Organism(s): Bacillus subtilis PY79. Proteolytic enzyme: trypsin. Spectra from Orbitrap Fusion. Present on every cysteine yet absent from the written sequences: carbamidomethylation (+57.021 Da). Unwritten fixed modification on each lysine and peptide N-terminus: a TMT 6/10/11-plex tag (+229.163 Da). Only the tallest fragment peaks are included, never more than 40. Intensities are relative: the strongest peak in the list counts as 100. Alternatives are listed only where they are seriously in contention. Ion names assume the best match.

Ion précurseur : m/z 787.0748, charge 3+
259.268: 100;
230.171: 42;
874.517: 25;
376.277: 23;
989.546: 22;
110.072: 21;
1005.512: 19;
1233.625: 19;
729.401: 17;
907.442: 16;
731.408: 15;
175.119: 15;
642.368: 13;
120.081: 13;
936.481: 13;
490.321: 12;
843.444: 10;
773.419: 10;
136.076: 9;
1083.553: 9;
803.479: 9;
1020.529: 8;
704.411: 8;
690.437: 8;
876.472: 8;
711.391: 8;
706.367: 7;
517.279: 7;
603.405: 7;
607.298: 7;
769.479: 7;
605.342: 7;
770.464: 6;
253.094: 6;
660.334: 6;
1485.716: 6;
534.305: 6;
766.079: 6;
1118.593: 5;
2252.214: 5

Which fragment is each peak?
intact tag (230.171); y8 (874.517); y9 (989.546); imm. H (110.072); b7 (1005.512); b9 (1233.625); b5 (729.401); y1 (175.119); b4 (642.368); imm. F (120.081); imm. Y (136.076); y7 (803.479); y6 (704.411); b6 (876.472); b5-H2O (711.391); y4-NH3 (517.279); y5 (605.342); internal DH (253.094); b11 (1485.716); y4 (534.305); b8 (1118.593)

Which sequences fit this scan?
  PSVESFELDHN[+0.9840]AVVAPYVR (0.99)